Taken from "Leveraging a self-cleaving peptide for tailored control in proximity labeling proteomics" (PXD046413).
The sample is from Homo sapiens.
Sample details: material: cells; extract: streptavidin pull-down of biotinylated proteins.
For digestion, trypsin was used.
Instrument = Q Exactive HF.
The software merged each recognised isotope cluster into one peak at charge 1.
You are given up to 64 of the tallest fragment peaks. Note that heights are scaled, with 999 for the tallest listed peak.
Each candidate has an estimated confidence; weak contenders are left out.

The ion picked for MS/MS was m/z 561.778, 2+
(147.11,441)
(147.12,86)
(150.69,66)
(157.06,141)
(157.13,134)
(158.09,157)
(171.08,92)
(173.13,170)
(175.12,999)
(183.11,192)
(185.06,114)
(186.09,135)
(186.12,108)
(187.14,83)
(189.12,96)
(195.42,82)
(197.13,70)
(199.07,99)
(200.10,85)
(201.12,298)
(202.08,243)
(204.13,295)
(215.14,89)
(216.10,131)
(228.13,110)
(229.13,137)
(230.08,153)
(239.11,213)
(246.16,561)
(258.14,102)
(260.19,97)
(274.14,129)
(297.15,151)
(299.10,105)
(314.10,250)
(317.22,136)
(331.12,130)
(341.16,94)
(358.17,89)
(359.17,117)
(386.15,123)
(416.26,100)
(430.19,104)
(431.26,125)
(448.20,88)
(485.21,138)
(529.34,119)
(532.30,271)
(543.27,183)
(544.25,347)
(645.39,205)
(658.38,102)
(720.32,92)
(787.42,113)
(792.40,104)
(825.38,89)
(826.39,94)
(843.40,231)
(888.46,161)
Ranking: {"SNEM(ox)ITNLGK": "99%"}
Chemical formula: C45H79N13O18S
Cleavages seen: 8 of 9
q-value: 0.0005
Species: Homo sapiens
Measured neutral mass: 1121.541 Da
Order taken from the database: S1-N2
Marked peaks:
ion	m/z
y1	147.11
y2	204.13
y5	532.30
b3-NH3	314.10
b2	202.08
y6	645.39
y3	317.22
b3	331.12
y4	431.26
b2-NH3	185.06
y2-H2O	186.12
y5-NH3 2+	258.14